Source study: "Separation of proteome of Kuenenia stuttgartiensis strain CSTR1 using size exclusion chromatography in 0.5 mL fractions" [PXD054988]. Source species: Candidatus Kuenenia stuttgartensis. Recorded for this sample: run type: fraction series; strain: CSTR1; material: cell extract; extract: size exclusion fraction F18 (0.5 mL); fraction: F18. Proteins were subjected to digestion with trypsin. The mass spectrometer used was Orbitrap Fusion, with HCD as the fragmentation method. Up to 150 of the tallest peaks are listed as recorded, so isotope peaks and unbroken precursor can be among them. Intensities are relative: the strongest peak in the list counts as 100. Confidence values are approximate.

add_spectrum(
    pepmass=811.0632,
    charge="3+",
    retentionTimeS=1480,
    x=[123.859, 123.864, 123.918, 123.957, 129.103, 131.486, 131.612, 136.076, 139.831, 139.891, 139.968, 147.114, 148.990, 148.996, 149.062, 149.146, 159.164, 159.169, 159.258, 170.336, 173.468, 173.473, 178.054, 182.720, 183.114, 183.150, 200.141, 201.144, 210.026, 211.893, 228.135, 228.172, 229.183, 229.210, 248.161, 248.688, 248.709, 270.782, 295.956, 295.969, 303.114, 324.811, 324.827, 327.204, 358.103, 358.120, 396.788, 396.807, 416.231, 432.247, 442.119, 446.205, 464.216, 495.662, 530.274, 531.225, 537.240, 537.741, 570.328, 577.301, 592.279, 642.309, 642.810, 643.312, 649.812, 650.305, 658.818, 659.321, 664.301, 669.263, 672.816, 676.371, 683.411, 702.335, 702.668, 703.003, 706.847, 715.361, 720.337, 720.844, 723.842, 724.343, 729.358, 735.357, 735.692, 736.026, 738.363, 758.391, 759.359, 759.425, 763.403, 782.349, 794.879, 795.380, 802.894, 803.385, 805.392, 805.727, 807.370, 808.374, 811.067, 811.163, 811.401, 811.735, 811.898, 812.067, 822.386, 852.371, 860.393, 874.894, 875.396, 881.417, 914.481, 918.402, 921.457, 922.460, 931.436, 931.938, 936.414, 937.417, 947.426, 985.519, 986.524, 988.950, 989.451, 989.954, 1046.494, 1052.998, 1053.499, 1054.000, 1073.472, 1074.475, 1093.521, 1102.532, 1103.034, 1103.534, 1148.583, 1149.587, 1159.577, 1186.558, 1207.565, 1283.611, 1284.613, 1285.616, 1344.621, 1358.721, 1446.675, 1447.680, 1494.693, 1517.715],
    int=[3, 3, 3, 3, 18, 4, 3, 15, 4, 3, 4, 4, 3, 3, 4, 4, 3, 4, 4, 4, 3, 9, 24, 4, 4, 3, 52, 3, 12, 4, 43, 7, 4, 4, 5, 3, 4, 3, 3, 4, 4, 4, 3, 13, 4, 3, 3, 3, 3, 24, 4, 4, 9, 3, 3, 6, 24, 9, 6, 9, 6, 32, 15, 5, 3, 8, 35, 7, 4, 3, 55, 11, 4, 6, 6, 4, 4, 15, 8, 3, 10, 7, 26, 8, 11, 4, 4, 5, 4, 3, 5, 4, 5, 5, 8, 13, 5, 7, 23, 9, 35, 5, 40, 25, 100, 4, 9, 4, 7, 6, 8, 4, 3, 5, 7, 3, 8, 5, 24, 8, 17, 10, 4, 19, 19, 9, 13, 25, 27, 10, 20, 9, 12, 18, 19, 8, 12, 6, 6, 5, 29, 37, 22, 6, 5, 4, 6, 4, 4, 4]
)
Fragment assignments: 200.14: a2+ | 228.14: b2+ | 811.40: parent+++ M+1 | 1283.61: y12+ | 811.07: parent+++ | 642.31: y12++ | 1053.50: y19++ M+1 | 811.74: parent+++ M+2 | 1053.00: y19++ | 537.24: y10++ | 936.41: y9+ | 432.25: y4+ | 807.37: y8+ | 1284.61: y12+ M+1 | 1073.47: y10+ | 1103.03: y20++ M+1 | 988.95: y18++ | 989.45: y18++ M+1 | 129.10: y1-H2O+ | 1102.53: y20++ | 136.08: immonium Y | 642.81: y12++ M+1 | 327.20: b3+ | 1148.58: b10+ | 1093.52: y20-H2O++ | 735.69: y20+++ M+1 | 985.52: b9+ | 723.84: y13++ | 1054.00: y19++ M+2 | 1074.48: y10+ M+1 | 537.74: y10++ M+1 | 989.95: y18++ M+2 | 808.37: y8+ M+1 | 875.40: y16++ M+1 | 720.34: y7+ | 1103.53: y20++ M+2 | 735.36: y20+++ | 937.42: y9+ M+1 | 931.44: y17++ | 228.17: int. VK | 805.73: parent-NH3+++ M+1 | 724.34: y13++ M+1 | 874.89: y16++ | 1149.59: b10+ M+1 | 570.33: b5+ | 1285.62: y12+ M+2 | 702.34: y19+++ | 702.67: y19+++ M+1 | 1446.68: y13+ | 592.28: y5+ | 805.39: parent-NH3+++ | 1186.56: y11+ | 931.94: y17++ M+1 | 795.38: y15++ M+1 | 248.16: y2+ | 643.31: y12++ M+2 | 794.88: y15++ | 918.40: y9-H2O+ | 759.36: y14++ | 147.11: y1+ | 736.03: y20+++ M+2 | 986.52: b9+ M+1 | 303.11: int. C(+57.02)AA | 812.07: parent+++ M+3 | 683.41: b6+ | 703.00: y19+++ M+2 | 1517.72: y14+ | 1358.72: b12+ | 1447.68: y13+ M+1 | 201.14: a2+ M+1 | 914.48: b8+
Candidates:
#1 NIVKDLC(+57.02)AAYPLHESGAC(+57.02)PSTK (99%)
Modified residues: carbamidomethylation on C7 and carbamidomethylation on C18 | Elemental formula: C104H167N29O34S2 | Theoretical neutral mass: 2430.1672 Da | Error: +0.2 ppm | Cleavages seen: 18 of 21 | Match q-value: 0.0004 | Protein match: Serine hydroxymethyltransferase (glyA, A0A2C9CE24) | Order not shown by the fragments: N1-I2, G16-A17, P19-S20